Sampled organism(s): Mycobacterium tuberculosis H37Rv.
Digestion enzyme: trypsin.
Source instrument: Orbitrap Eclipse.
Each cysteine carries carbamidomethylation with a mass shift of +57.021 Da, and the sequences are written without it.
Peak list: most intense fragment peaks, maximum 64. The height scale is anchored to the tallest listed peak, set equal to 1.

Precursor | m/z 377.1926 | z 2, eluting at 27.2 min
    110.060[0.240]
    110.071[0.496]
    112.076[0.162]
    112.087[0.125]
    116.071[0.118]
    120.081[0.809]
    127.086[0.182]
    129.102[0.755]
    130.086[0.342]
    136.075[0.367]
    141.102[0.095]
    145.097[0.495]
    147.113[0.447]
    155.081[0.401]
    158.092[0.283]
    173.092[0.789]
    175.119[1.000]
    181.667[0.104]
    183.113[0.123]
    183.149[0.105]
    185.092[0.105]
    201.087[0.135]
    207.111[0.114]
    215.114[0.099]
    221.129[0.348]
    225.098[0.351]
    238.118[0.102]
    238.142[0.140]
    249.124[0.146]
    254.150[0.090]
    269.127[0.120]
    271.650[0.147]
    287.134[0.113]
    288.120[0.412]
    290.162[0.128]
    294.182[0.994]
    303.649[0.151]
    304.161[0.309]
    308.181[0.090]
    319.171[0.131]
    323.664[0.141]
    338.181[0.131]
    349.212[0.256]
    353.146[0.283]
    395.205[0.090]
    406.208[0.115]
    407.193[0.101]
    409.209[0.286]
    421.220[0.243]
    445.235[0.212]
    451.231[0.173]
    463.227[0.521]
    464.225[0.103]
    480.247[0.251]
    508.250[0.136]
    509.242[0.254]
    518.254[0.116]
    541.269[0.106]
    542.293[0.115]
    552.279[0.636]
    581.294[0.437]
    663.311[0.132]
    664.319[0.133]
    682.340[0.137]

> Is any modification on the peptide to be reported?
No.

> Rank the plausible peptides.
ATTADFK (99%)

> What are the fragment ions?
{"Imm-F": 120.081, "y1-H2O": 129.102, "y1-NH3": 130.086, "a2": 145.097, "y1": 147.113, "b2-H2O": 155.081, "b2": 173.092, "TAD internal": 288.120, "y2": 294.182, "y3": 409.209, "y4": 480.247, "y5": 581.294, "y6": 682.340}

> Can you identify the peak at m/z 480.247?
m/z 480.247 = y4; the last 4 residues (ADFK), charge 1+.

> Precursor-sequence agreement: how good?
The calculated m/z is 377.1925, so the error is +0.2 ppm.

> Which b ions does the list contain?
b2.

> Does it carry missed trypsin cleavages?
None.